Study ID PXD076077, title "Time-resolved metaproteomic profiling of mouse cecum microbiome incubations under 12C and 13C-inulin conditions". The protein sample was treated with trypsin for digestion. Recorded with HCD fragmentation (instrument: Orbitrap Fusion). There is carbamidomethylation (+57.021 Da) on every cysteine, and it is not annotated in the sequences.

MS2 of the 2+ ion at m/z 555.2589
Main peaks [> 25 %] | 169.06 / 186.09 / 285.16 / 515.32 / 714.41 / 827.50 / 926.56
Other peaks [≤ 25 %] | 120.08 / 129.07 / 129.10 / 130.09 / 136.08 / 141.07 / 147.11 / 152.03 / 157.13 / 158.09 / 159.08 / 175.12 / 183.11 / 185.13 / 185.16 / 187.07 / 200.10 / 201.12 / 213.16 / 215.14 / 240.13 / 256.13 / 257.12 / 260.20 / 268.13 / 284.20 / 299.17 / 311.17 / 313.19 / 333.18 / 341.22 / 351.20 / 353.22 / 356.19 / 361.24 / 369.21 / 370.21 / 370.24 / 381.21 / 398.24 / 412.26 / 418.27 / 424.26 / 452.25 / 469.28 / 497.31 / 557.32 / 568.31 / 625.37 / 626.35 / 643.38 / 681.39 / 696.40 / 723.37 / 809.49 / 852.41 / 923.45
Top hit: ADAENYLGEK
Confidence in the match: 90%
Molecular formula: C47H72N12O19 | Mass error: -0.4 ppm | Matched intensity: 13% | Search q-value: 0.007 | Observed mass: 1108.503 Da | Order not shown by the fragments: A1-D2, N5-L7, G8-E9
Assigned peaks: 129.10: y1-H2O | 130.09: y1-NH3 | 136.08: imm(Y) | 147.11: y1 | 159.08: a2 | 169.06: b2-H2O | 187.07: b2 | 333.18: y3 | 723.37: y6 | 852.41: y7 | 923.45: y8